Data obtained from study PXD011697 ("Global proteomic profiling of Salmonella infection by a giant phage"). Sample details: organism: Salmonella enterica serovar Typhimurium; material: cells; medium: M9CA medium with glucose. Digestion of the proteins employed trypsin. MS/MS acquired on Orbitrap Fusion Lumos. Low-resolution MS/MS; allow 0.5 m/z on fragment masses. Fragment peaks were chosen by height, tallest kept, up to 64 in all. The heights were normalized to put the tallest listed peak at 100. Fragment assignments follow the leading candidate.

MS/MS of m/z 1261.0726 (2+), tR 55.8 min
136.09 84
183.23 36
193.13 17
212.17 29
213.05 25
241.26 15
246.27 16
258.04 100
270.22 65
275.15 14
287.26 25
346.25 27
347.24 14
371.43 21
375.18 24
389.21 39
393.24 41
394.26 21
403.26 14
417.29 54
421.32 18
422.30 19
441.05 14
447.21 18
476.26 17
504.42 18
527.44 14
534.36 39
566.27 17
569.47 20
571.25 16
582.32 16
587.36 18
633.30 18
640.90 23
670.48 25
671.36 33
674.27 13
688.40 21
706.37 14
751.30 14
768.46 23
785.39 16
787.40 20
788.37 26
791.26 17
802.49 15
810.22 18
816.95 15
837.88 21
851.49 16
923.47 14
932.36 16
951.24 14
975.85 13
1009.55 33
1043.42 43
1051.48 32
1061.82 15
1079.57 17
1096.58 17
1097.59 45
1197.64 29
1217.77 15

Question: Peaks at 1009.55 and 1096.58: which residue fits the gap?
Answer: A difference of 87.03 is observed; it matches serine (S), residue mass 87.03.

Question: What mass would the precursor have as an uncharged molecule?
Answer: 2520.131 Da, the result of (m/z minus 1.00728) times 2.

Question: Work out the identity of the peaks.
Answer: y2 at 275.15, y3 at 346.25, y4 at 447.21, y5 at 534.36, y6 at 671.36, y7 at 785.39, y9 at 1009.55, y10 at 1096.58, y19^2 at 1051.48, b3 at 258.04, b4 at 421.32, b6 at 633.30, y10-NH3 at 1079.57, b4-H2O at 403.26, a4 at 393.24, imm Y at 136.09

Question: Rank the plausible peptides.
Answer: EAGYPDGFSTTLWSSHNHSTAQK (99%)

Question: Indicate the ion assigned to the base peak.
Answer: For m/z 258.04, the assignment is b3: the first 3 residues (EAG), charge 1+.